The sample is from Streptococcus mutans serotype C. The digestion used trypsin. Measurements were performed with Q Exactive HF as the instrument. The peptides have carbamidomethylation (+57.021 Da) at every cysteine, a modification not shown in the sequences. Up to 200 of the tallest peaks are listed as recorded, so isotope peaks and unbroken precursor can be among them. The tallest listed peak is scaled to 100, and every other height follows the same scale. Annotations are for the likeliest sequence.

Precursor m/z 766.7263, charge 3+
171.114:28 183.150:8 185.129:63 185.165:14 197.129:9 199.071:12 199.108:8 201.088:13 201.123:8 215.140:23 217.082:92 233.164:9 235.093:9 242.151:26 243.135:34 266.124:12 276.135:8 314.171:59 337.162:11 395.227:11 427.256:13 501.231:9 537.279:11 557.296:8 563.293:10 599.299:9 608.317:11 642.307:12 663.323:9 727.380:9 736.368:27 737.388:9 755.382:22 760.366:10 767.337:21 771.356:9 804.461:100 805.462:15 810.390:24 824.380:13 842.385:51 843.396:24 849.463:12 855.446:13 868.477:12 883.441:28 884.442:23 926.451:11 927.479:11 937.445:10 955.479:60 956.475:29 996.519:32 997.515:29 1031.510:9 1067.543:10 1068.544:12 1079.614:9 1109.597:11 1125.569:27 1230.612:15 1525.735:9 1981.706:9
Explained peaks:
mz,ion
171.114,internal LG
185.129,b2
201.088,internal AE
201.123,internal SL
215.140,internal EL-CO
217.082,y2-H2O
235.093,y2
242.151,internal AGI
243.135,internal EL
266.124,internal HQ
276.135,internal QF
314.171,b3
337.162,internal AHQ
427.256,b4
599.299,b6
760.366,y6
824.380,b9-H2O
842.385,b9
843.396,b9 M+1
927.479,a10
937.445,b10-H2O
955.479,b10
956.475,b10 M+1
1031.510,y9
1068.544,b11
1125.569,b12
1230.612,y12
Top candidate: IAELGN(+0.98)DAGIIGAASLAHQFLES
Confidence in the match: high, 95%
Could also be: none found
Precursor mass error: +1.4 ppm; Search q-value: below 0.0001